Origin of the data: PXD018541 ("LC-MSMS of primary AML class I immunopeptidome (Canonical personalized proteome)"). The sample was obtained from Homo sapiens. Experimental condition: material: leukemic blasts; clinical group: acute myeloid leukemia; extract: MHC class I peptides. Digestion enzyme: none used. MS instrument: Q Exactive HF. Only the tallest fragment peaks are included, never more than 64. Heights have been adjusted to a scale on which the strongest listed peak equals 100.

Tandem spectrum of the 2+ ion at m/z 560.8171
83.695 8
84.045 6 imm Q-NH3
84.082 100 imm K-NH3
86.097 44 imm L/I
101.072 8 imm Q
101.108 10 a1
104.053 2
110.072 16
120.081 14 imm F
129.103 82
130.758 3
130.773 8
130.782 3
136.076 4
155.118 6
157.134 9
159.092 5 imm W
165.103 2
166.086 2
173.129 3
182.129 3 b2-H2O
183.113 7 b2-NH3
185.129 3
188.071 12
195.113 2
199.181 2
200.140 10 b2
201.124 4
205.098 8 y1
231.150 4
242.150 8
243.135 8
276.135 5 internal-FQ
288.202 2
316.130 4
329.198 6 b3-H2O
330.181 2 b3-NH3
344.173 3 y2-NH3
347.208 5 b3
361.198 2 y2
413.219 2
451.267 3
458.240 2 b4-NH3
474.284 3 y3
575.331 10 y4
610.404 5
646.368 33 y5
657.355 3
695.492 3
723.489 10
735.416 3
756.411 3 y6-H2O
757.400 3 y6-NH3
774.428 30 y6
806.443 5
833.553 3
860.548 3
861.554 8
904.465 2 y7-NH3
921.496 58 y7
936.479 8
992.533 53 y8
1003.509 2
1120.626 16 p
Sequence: KAFQATLRW
Probability correct: 0.99
Alternative assignments: -
Mods: none | Cleavages seen: 8 of 8 | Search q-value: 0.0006 | Source protein: Integrator complex assembly factor BRAT1 (BRAT1, Q6PJG6) | Residues: 469-477 | Species: Homo sapiens | Neutral mass: 1119.620 Da | Residues the ladder does not order: none